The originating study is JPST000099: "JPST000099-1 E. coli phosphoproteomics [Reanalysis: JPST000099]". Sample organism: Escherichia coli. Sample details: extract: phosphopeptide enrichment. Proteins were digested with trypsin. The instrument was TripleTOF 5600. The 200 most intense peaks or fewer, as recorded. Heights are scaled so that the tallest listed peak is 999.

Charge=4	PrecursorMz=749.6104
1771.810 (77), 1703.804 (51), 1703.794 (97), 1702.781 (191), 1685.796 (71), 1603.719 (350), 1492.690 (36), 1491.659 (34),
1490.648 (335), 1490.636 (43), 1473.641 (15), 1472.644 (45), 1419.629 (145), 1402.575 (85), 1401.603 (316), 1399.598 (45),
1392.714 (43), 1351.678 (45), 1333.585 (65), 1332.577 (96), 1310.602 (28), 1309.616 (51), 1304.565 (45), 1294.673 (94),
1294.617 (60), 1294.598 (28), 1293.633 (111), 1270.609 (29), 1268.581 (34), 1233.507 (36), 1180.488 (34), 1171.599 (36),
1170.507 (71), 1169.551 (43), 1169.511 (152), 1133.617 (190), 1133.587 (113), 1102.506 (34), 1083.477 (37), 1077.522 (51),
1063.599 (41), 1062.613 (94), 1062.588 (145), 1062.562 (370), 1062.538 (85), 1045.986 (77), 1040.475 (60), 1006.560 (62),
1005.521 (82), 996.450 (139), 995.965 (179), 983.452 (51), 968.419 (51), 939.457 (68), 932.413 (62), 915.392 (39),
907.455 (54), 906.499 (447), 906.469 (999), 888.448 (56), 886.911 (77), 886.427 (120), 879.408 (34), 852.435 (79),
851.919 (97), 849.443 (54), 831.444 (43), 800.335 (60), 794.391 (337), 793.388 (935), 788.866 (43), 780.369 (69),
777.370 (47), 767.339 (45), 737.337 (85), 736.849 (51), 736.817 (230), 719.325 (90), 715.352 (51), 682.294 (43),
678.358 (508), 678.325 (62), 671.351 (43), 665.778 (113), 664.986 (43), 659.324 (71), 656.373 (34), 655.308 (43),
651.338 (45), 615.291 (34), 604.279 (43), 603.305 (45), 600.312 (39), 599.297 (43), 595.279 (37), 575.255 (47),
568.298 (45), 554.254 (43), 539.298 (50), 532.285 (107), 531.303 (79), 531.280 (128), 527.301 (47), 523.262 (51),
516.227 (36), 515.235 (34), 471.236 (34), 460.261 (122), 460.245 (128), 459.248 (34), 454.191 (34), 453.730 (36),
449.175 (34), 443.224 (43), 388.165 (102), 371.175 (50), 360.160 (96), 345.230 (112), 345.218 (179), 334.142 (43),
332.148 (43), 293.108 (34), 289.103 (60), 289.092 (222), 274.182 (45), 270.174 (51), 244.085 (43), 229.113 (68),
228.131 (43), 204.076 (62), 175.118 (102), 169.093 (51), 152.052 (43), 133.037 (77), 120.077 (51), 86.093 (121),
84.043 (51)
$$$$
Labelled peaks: 175.118 -> y1, 274.182 -> y2, 345.230 -> y3, 460.245 -> y4, 531.280 -> y5, 678.358 -> y6, 793.388 -> y7, 906.469 -> y8, 453.730 -> y8^2, 1005.521 -> y9, 1062.562 -> y10, 1133.587 -> y11, 1293.633 -> y12, 1392.714 -> y13, 371.175 -> b4, 983.452 -> b10, 1040.475 -> b11, 1169.511 -> b12, 1332.577 -> b13, 1419.629 -> b14, 1490.648 -> b15, 1603.719 -> b16, 1702.781 -> b17, 995.965 -> b20^2, 1268.581 -> b25^2, 443.224 -> y4-17, 888.448 -> y8-18, 523.262 -> y10-17^2, 719.325 -> b8-64, 1401.603 -> b14-18, 1472.644 -> b15-18, 736.817 -> b15-18^2, 334.142 -> DFA internal, 388.165 -> VC[Carbamidomethyl]AG internal, 794.391 -> y7 M+1, 1170.507 -> b12 M+1, 1333.585 -> b13 M+1, 1473.641 -> b15-18 M+1, 1491.659 -> b15 M+1, 1703.794 -> b17 M+1
Likeliest peptide: APAMM[Oxidation]AGHSLGEYSALVC[Carbamidomethyl]AGVIDFADAVR
Reliability: 90%
Close rivals: APAM[Oxidation]MAGHSLGEYSALVC[Carbamidomethyl]AGVIDFADAVR (confidence 10%)
Too few site-determining ions to place the modification firmly.
Modified residues: oxidation on M5 and carbamidomethylation on C18 | Calculated mass: 2994.4038 Da | Error: +2.9 ppm | Matched intensity: 52% | Backbone bonds with an ion: 20 of 28 | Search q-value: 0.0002 | Measured neutral mass: 2994.412 Da | Residues whose order the peaks leave open: A1-M4, M5-L10